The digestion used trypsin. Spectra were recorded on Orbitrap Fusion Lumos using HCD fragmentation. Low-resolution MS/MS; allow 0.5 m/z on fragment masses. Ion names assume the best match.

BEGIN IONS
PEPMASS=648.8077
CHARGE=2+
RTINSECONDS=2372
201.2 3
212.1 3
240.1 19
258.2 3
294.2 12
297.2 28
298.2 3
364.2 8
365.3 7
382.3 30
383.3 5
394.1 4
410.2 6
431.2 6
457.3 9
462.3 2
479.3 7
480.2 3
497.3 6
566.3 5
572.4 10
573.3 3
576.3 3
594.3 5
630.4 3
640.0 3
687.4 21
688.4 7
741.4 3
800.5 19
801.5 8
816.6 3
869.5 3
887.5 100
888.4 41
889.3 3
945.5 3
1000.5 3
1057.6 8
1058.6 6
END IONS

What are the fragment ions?
* 294.2 = y2 +FK
* 457.3 = y3 +Y
* 572.4 = y4 +D
* 687.4 = y5 +D
* 800.5 = y6 +L
* 887.5 = y7 +S
* 1000.5 = y8 +I
* 1057.6 = y9 +G
* 240.1 = b2 +[Gln->pyro-Glu]-QQ
* 297.2 = b3 +G
* 410.2 = b4 +I
* 497.3 = b5 +S
* 869.5 = y7-H2O
* 479.3 = b5-H2O
* 212.1 = a2
* 382.3 = a4
* 640.0 = prec-H2O++
* 573.3 = y4 isotope
* 688.4 = y5 isotope
* 801.5 = y6 isotope
* 888.4 = y7 isotope
* 1058.6 = y9 isotope

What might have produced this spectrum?
[Gln->pyro-Glu]-QQGISLDDYFK
ID confidence: confident, 99%
Lower-ranked matches: none in contention